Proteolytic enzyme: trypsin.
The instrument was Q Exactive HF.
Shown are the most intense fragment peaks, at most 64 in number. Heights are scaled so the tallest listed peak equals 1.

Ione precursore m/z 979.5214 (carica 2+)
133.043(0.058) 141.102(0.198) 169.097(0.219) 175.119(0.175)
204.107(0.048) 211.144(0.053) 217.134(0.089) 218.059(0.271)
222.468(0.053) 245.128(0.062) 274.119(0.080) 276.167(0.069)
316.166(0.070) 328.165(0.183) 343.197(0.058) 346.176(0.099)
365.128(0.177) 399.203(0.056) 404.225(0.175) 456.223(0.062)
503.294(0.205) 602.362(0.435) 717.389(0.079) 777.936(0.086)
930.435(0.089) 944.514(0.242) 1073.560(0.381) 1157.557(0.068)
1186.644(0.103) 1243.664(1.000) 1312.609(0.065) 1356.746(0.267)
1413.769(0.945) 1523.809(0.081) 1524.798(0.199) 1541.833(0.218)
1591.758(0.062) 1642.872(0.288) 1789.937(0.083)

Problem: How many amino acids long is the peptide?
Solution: Length: 18 residues.

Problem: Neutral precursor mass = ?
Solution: Take the m/z, subtract 1.00728, multiply what remains by 2, and you get 1957.028 Da.

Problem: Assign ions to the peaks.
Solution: y(1) 175.119, y(3) 404.225, y(4) 503.294, y(5) 602.362, y(6) 717.389, y(8) 944.514, y(9) 1073.560, y(10) 1186.644, y(11) 1243.664, y(12) 1356.746, y(13) 1413.769, y(14) 1541.833, y(15) 1642.872, y(16) 1789.937, b(2) 169.097, b(3) 316.166, y(14)-H2O 1523.809, y(14)-NH3 1524.798, b(4)-H2O 399.203, a(2) 141.102, int PF-CO 217.134, int PF 245.128, int PFT-H2O 328.165, int PFT 346.176

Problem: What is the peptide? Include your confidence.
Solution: APFTQGLGLENIDVVTQR 99%

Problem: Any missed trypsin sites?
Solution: Zero.

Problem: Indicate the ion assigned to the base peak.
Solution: The peak at m/z 1243.664 belongs to y(11), i.e. the last 11 residues (GLENIDVVTQR), charge 1+.